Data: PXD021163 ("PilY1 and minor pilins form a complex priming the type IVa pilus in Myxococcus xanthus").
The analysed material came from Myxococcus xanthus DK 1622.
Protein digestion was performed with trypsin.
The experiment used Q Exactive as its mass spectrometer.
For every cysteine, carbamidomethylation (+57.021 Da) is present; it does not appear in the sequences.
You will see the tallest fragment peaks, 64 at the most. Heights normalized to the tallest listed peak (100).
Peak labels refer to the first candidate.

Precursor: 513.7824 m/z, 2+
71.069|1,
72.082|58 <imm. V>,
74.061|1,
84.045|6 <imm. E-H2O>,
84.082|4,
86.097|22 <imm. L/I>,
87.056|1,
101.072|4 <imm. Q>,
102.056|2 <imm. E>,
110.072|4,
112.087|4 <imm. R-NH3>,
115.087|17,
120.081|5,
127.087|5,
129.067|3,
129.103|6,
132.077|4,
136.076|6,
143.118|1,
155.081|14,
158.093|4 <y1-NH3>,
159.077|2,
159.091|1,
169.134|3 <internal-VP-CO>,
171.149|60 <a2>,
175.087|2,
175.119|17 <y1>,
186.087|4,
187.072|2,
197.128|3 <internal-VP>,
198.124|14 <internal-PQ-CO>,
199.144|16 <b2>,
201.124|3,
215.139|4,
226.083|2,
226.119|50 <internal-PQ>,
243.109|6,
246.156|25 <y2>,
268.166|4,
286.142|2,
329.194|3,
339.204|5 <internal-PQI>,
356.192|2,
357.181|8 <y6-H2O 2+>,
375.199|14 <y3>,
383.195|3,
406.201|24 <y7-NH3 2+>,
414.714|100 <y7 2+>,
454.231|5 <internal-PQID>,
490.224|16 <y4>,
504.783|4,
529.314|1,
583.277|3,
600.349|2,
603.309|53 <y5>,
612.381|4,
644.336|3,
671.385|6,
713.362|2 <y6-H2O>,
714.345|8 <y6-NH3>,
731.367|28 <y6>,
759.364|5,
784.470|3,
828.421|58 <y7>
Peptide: VVPQIDEAR (confident)
Chemical formula: C44H75N13O15
Share of listed intensity explained: 81%
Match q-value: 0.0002
From protein: DUF883 domain-containing protein (MXAN_2718, Q1D8T8)
Location: 39-47
Protein's organism: Myxococcus xanthus
Precursor neutral mass: 1025.550 Da
Order not shown by the fragments: none